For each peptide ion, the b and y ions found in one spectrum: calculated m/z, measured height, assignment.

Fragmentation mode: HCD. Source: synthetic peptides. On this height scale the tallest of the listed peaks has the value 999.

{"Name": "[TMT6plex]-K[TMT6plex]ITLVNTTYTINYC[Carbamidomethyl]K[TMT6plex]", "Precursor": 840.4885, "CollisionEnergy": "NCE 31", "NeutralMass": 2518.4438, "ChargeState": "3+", "mz": [294.218, 376.276, 401.284, 457.826, 507.360, 536.306, 564.381, 587.428, 614.905, 665.429, 699.370, 700.512, 746.961, 797.484, 801.560, 813.413, 914.644, 926.497, 1013.712, 1027.544, 1127.755, 1190.608, 1291.655, 1506.746], "ab": [70, 410, 180, 500, 649, 649, 719, 80, 669, 789, 490, 90, 230, 549, 70, 999, 180, 380, 180, 450, 170, 250, 90, 80], "ion": ["b1++", "y1", "b3++", "b4++", "b5++", "y2", "b6++", "b1", "b7++", "b8++", "y3", "b2", "b9++", "b10++", "b3", "y4", "b4", "y5", "b5", "y6", "b6", "y7", "y8", "y10"]}

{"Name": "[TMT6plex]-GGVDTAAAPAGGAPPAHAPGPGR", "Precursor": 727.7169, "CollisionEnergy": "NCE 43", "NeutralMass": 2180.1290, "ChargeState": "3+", "mz": [175.119, 287.192, 329.193, 344.213, 346.185, 381.704, 386.215, 430.230, 443.282, 478.757, 483.267, 554.305, 558.308, 659.356, 691.363, 730.393, 762.401, 801.430, 859.453, 872.468, 956.506, 1027.543, 1040.557, 1084.565, 1097.579, 1141.586, 1154.600, 1212.623, 1225.637, 1309.676], "ab": [70, 50, 50, 80, 120, 30, 70, 170, 200, 470, 859, 340, 829, 739, 180, 999, 140, 929, 440, 659, 649, 50, 10, 70, 30, 160, 40, 110, 40, 190], "ion": ["y1", "b1", "y3", "b2", "y7++", "y8++", "y4", "y9++", "b3", "y10++", "y5", "y6", "b4", "b5", "y7", "b6", "y8", "b7", "y9", "b8", "y10", "y11", "b10", "y12", "b11", "y13", "b12", "y14", "b13", "y15"]}

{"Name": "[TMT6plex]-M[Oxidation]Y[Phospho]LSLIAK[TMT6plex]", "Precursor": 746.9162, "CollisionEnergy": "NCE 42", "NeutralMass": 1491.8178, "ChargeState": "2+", "mz": [376.276, 377.206, 447.313, 560.397, 620.235, 673.481, 733.319, 760.513, 820.351, 873.597, 933.435, 1046.520, 1116.627], "ab": [819, 120, 999, 450, 40, 270, 30, 290, 30, 110, 20, 20, 70], "ion": ["y1", "b1", "y2", "y3", "b2", "y4", "b3", "y5", "b4", "y6", "b5", "b6", "y7"]}

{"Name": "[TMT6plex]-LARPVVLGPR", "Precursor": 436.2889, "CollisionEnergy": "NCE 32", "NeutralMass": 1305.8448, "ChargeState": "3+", "mz": [175.119, 221.642, 271.176, 272.172, 285.700, 329.193, 334.226, 343.254, 369.237, 383.760, 414.291, 433.295, 442.277, 447.288, 482.806, 489.837, 518.347, 541.346, 566.874, 570.393, 640.414, 737.467, 865.582, 1035.688], "ab": [260, 20, 20, 50, 999, 280, 20, 160, 90, 80, 200, 250, 559, 20, 110, 230, 949, 490, 150, 40, 100, 529, 20, 20], "ion": ["y1", "y4++", "y5++", "y2", "b3++", "y3", "b4++", "b1", "y7++", "b5++", "b2", "b6++", "y4", "y8++", "y9++", "b7++", "b8++", "y5", "b9++", "b3", "y6", "y7", "b6", "b8"]}

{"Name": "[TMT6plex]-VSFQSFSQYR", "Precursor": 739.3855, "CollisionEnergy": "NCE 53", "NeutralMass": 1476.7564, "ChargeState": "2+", "mz": [175.119, 329.239, 338.182, 416.271, 466.241, 553.273, 563.339, 691.398, 700.341, 778.430, 787.373], "ab": [789, 799, 150, 999, 50, 50, 370, 280, 20, 100, 20], "ion": ["y1", "b1", "y2", "b2", "y3", "y4", "b3", "b4", "y5", "b5", "y6"]}

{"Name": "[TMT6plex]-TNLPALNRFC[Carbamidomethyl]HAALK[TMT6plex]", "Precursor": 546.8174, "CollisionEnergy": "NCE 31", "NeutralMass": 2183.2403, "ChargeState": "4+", "mz": [245.184, 316.221, 331.218, 376.276, 384.750, 445.261, 464.765, 489.360, 510.624, 518.612, 538.300, 542.291, 542.975, 555.335, 558.345, 560.397, 565.970, 603.665, 616.350, 628.869, 631.434, 655.398, 673.372, 708.885, 726.435, 729.914, 765.432, 768.493, 777.414, 812.933, 813.959, 848.451], "ab": [40, 20, 20, 509, 50, 370, 10, 759, 30, 739, 30, 699, 430, 40, 390, 989, 420, 50, 20, 80, 370, 30, 120, 999, 120, 110, 170, 20, 400, 20, 330, 40], "ion": ["y2++", "y4++", "b1", "y1", "y5++", "b2", "y6++", "y2", "y11+++", "b11+++", "y7++", "b12+++", "y12+++", "b8++", "b3", "y3", "b13+++", "b14+++", "y8++", "b9++", "y4", "b4", "y9++", "b10++", "b5", "y10++", "y11++", "y5", "b11++", "b12++", "y12++", "b13++"]}

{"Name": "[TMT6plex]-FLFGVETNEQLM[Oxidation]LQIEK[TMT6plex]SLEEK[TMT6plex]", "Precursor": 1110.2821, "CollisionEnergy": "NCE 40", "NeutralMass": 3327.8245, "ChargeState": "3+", "mz": [376.276, 377.239, 490.323, 505.318, 596.371, 634.361, 637.391, 660.892, 694.413, 717.434, 747.445, 781.464, 793.481, 834.477, 838.006, 922.524, 1023.571, 1137.614, 1191.735, 1266.657, 1320.777, 1394.715, 1433.862, 1507.799, 1561.920], "ab": [460, 999, 839, 320, 160, 280, 539, 70, 829, 110, 170, 90, 679, 400, 100, 659, 250, 240, 190, 310, 230, 200, 150, 70, 70], "ion": ["y1", "b1", "b2", "y2", "y6++", "y3", "b3", "y7++", "b4", "y8++", "y4", "y9++", "b5", "y5", "y10++", "b6", "b7", "b8", "y6", "b9", "y7", "b10", "y8", "b11", "y9"]}

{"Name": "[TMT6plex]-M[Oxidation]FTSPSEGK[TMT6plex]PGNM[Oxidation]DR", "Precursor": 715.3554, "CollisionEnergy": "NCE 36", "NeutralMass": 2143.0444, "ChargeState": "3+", "mz": [175.119, 290.146, 377.206, 524.274, 560.293, 625.322, 705.298, 712.354, 716.856, 720.384, 760.372, 810.896, 884.430, 985.474, 1025.481], "ab": [999, 118, 176, 59, 235, 59, 294, 176, 235, 353, 353, 118, 176, 59, 59], "ion": ["y1", "y2", "b1", "b2", "y8++", "b3", "y6", "b4", "y11++", "b9++", "y12++", "y13++", "y14++", "b14++", "b7"]}

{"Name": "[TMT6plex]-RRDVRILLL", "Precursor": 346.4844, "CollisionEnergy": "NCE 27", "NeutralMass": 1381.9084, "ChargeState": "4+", "mz": [132.102, 219.805, 245.186, 271.690, 304.861, 329.203, 333.222, 342.556, 380.251, 417.945, 456.788, 513.330, 569.872, 726.524], "ab": [200, 90, 20, 90, 220, 20, 110, 270, 999, 460, 40, 40, 180, 20], "ion": ["y1", "b3+++", "y2", "b2++", "b5+++", "b3++", "y8+++", "b6+++", "b7+++", "b8+++", "b5++", "b6++", "b7++", "y6"]}

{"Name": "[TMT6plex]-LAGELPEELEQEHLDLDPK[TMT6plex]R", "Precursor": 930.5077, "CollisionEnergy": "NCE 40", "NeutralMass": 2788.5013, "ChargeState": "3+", "mz": [175.119, 315.218, 343.254, 414.291, 429.274, 471.313, 532.377, 600.355, 611.859, 629.430, 713.440, 744.457, 804.931, 857.541, 939.535, 972.568, 1039.042, 1068.578, 1085.652, 1181.661, 1310.704, 1351.753, 1438.763, 1567.805], "ab": [300, 380, 260, 140, 60, 140, 20, 599, 80, 999, 519, 30, 20, 90, 110, 60, 40, 220, 60, 70, 60, 20, 20, 30], "ion": ["y1", "y3++", "b1", "b2", "y5++", "b3", "y2", "b4", "y8++", "y3", "b5", "y4", "y11++", "y5", "b7", "y6", "y15++", "b8", "y7", "b9", "b10", "y9", "b11", "b12"]}

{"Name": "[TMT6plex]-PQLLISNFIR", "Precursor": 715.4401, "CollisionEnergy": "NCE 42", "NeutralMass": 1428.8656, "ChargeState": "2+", "mz": [175.119, 288.203, 327.223, 435.271, 455.282, 549.314, 568.366, 636.346, 681.450, 749.430, 794.534, 862.515, 881.566, 975.599, 995.609, 1103.657, 1142.677], "ab": [999, 100, 40, 120, 659, 80, 809, 180, 969, 170, 370, 240, 210, 190, 290, 80, 90], "ion": ["y1", "y2", "b1", "y3", "b2", "y4", "b3", "y5", "b4", "y6", "b5", "y7", "b6", "y8", "b7", "y9", "b8"]}

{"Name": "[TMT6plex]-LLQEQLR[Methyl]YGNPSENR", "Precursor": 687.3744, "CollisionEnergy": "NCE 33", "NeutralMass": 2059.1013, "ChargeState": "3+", "mz": [175.119, 289.162, 301.648, 343.254, 358.670, 418.204, 456.338, 468.712, 505.237, 553.771, 562.853, 584.397, 602.289, 610.313, 644.385, 672.896, 674.342, 713.440, 716.332, 729.917, 738.863, 773.354, 778.443, 802.892, 821.959, 841.498, 859.434, 886.481, 936.417, 943.502], "ab": [360, 999, 50, 260, 10, 30, 170, 20, 20, 20, 130, 140, 230, 30, 40, 50, 250, 180, 30, 360, 30, 140, 20, 60, 100, 90, 150, 420, 130, 140], "ion": ["y1", "y2", "y5++", "b1", "y6++", "y3", "b2", "y8++", "y4", "y9++", "b7++", "b3", "y5", "y10++", "b8++", "b9++", "y11++", "b4", "y6", "b10++", "y12++", "y7", "b11++", "y13++", "b12++", "b5", "y14++", "b13++", "y8", "b14++"]}

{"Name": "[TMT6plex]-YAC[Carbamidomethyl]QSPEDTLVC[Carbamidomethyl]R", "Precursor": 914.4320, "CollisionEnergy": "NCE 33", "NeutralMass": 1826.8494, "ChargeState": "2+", "mz": [175.119, 335.150, 393.234, 434.218, 464.271, 547.302, 624.301, 648.350, 752.360, 763.377, 839.392, 892.419, 989.472, 1065.487, 1076.504, 1180.514, 1204.563, 1281.562, 1364.593, 1394.646, 1435.630, 1493.714, 1653.745], "ab": [270, 110, 519, 70, 330, 60, 210, 999, 260, 130, 410, 120, 250, 70, 150, 320, 60, 70, 100, 60, 160, 40, 20], "ion": ["y1", "y2", "b1", "y3", "b2", "y4", "b3", "y5", "b4", "y6", "b5", "y7", "y8", "b7", "y9", "b8", "y10", "b9", "y11", "b10", "y12", "b11", "b12"]}